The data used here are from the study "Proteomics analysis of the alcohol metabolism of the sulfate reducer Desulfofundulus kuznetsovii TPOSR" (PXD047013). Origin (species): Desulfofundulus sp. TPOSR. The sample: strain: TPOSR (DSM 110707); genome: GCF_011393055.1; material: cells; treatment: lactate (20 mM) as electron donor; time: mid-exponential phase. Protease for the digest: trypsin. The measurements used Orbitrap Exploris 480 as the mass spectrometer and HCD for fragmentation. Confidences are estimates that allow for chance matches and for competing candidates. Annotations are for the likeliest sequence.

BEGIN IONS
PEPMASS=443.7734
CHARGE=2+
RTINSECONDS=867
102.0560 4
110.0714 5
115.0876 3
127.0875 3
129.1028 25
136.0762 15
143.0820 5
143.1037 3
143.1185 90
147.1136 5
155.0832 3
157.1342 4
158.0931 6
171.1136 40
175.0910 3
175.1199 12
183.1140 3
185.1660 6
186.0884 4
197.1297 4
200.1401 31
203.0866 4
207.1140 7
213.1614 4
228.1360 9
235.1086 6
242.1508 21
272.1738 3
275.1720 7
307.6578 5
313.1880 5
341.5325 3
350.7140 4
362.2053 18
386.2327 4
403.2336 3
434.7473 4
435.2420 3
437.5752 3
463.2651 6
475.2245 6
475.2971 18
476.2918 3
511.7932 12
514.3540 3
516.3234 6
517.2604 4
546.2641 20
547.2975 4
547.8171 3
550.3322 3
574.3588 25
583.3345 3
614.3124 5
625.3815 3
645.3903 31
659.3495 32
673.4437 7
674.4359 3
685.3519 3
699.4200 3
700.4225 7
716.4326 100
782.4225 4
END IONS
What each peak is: 147.1136 = y1+ +K | 275.1720 = y3+ +GA | 362.2053 = y4+ +S | 574.3588 = y6+ +VI | 645.3903 = y7+ +A | 716.4326 = y8+ +A | 171.1136 = b2+ +AV | 242.1508 = b3+ +A | 313.1880 = b4+ +A | 129.1028 = y1-H2O+ | 200.1401 = y2-H2O+ | 143.1185 = a2+ | 115.0876 = internal-AA-CO | 143.0820 = internal-AA | 185.1660 = internal-VI-CO | 213.1614 = internal-VI
Best match: AVAAVISGAK (prob. 0.99)
PTMs: none
Calculated mass: 885.5284 Da
Precursor mass error: +4.4 ppm
Matched intensity: 60%
Order taken from the database: A1-V2, V5-I6, G8-A9